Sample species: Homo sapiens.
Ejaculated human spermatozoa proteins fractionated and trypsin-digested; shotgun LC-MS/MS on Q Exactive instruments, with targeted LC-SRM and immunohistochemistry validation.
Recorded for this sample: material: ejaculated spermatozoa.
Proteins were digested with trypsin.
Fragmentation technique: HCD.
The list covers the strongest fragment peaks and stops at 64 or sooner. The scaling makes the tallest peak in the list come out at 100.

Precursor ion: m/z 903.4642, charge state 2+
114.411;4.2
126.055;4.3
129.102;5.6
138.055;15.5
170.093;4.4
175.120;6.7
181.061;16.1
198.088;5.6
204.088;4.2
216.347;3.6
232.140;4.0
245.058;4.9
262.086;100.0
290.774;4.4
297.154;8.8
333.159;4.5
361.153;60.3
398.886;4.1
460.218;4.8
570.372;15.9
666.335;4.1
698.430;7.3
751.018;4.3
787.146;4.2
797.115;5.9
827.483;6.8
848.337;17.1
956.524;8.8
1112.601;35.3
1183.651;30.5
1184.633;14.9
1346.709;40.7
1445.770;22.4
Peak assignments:
  175.12 y1
  198.09 b2-CH4SO
  232.14 y2
  245.06 b2-NH3
  262.09 b2
  297.15 b3-CH4SO
  333.16 a3
  361.15 b3
  460.22 b4
  570.37 y5
  698.43 y6
  827.48 y7
  956.52 y8
  1112.60 y10
  1183.65 y11
  1346.71 y12
  1445.77 y13
ID: NM[Oxidation]VVYAGVEEQPKLGR
Est. probability: 99%
Calculated monoisotopic mass: 1804.9142 Da; Mass error: -0.2 ppm; Cleavages seen: 11 of 15; Protein's organism: Homo sapiens; Stretches of unproven order: N1-M2, G7-V8, P12-L14